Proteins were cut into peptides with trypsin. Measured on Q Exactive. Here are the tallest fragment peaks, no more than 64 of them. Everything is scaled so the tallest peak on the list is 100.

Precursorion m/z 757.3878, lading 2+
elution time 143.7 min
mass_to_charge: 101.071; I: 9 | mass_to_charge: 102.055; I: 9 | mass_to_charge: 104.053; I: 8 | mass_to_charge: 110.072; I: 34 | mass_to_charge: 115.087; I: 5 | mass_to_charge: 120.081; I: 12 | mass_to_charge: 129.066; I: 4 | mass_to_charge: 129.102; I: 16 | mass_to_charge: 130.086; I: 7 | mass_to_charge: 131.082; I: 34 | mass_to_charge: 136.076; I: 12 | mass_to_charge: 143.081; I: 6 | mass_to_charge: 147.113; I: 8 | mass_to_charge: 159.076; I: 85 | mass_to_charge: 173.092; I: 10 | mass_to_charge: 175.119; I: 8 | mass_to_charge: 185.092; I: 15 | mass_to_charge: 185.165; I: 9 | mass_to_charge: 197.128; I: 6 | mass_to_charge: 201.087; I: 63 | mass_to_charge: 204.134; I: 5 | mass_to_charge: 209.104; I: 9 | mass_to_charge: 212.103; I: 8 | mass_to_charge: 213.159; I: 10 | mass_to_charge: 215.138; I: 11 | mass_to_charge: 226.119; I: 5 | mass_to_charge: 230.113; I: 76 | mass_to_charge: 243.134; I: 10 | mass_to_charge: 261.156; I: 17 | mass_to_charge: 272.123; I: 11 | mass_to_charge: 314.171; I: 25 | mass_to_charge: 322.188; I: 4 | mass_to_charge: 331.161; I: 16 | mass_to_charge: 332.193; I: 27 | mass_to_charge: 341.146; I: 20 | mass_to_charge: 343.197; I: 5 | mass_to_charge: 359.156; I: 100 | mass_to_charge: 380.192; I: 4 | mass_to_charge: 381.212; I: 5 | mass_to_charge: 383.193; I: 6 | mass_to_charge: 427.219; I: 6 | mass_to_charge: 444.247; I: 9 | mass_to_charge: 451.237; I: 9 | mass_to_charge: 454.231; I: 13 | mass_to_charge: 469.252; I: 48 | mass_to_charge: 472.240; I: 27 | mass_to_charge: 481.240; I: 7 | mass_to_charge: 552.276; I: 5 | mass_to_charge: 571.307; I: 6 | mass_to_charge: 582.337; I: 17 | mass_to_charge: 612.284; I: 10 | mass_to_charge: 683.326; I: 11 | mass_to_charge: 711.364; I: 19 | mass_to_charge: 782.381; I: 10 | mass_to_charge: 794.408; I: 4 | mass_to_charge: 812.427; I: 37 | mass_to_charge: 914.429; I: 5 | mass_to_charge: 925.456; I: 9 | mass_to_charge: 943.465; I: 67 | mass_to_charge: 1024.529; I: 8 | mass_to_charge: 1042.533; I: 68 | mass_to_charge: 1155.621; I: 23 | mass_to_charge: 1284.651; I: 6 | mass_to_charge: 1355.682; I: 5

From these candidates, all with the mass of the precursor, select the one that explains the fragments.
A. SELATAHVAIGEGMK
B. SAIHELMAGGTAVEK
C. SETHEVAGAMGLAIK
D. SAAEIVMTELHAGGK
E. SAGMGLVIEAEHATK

Answer: D
Matched b and y ions: 1 for A, 5 for B, 1 for C, 17 for D and 3 for E.

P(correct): 99%
Explained peaks: internal AG-CO at 101.071, imm(E) at 102.055, imm(M) at 104.053, imm(H) at 110.072, internal AA-CO at 115.087, internal AG at 129.066, y(1)-H2O at 129.102, y(1)-NH3 at 130.086, a(2) at 131.082, internal AA at 143.081, y(1) at 147.113, b(2) at 159.076, internal AE-CO at 173.092, internal IV-CO at 185.165, internal AE at 201.087, y(2) at 204.134, internal HA at 209.104, b(3)-H2O at 212.103, internal IV at 213.159, internal EI-CO at 215.138, b(3) at 230.113, internal EI at 243.134, y(3) at 261.156, internal AAE at 272.123, internal AEI at 314.171, internal LHA at 322.188, a(4) at 331.161, y(4) at 332.193, b(4)-H2O at 341.146, b(4) at 359.156, internal ELH at 380.192, a(5) at 444.247, b(5)-H2O at 454.231, y(5) at 469.252, b(5) at 472.240, internal TELH at 481.240, b(6) at 571.307, y(6) at 582.337, y(8)-H2O at 794.408, y(8) at 812.427, b(9)-H2O at 914.429, y(9)-H2O at 925.456, y(9) at 943.465, y(10)-H2O at 1024.529, y(10) at 1042.533, y(11) at 1155.621, y(12) at 1284.651, y(13) at 1355.682